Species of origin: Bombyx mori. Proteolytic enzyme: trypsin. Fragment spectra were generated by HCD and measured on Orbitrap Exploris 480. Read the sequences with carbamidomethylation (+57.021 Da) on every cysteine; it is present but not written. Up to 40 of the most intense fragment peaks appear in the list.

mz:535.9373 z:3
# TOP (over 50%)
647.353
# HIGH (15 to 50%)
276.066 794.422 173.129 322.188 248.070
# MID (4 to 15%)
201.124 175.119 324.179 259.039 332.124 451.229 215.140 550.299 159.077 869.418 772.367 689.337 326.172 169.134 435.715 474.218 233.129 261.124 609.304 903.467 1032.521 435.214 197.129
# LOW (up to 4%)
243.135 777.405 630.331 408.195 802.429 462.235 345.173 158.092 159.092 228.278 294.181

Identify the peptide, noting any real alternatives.
1. LESLMETIHTEFR, probability 99%

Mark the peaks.
322.19 (y2) | 175.12 (y1) | 451.23 (y3) | 215.14 (a2) | 689.34 (y5) | 903.47 (y7) | 1032.52 (y8) | 243.14 (b2) | 802.43 (y6) | 345.17 (y5 2+) | 158.09 (y1-NH3)

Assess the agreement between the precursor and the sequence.
Calculation gives m/z 535.9362, hence an error of +2.0 ppm.

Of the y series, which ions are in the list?
y1, y2, y3, y5, y6, y7 and y8.

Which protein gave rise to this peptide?
Staphylococcal nuclease domain-containing protein 1 (Tudor-SN, D9N4J4), residues 687 to 699.